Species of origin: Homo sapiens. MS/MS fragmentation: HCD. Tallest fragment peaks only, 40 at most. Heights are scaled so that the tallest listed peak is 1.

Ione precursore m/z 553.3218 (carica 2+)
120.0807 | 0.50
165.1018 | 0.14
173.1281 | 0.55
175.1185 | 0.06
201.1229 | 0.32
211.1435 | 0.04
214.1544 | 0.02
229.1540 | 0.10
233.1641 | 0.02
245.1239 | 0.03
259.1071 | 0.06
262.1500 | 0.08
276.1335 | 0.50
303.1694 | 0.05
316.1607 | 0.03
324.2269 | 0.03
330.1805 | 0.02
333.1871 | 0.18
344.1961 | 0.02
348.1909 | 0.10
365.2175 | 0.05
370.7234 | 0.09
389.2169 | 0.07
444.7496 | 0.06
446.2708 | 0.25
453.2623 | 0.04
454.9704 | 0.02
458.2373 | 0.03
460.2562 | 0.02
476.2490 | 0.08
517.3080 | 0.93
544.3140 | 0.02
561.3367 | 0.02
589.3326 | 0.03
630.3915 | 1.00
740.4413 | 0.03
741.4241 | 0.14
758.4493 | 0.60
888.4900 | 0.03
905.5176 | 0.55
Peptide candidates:
1) SLFQIALASR (prob. 99%)
Modified residues: none
Chemical formula: C50H84N14O14
Monoisotopic mass: 1104.6291 Da
Precursor error: -0.1 ppm
Backbone bonds with an ion: 8 of 9
Source protein: Rho guanine nucleotide exchange factor 10 (ARHGEF10, O15013)
Precursor neutral mass: 1104.629 Da
Order taken from the database: S1-L2
Peak assignments:
- y1, 175.1185
- y2, 262.1500
- y3, 333.1871
- y4, 446.2708
- y5, 517.3080
- y6, 630.3915
- y7, 758.4493
- y8, 905.5176
- y8^2, 453.2623
- b2, 201.1229
- b3, 348.1909
- b4, 476.2490
- b5, 589.3326
- y2-NH3, 245.1239
- y3-NH3, 316.1607
- y7-H2O, 740.4413
- y7-NH3, 741.4241
- y7-H2O^2, 370.7234
- y8-NH3, 888.4900
- y8-NH3^2, 444.7496
- b3-H2O, 330.1805
- b4-H2O, 458.2373
- a2, 173.1281
- a5, 561.3367
- precursor-H2O^2, 544.3140
- FQ internal, 276.1335
- LFQ internal, 389.2169
- FQIA internal, 460.2562
- imm(F), 120.0807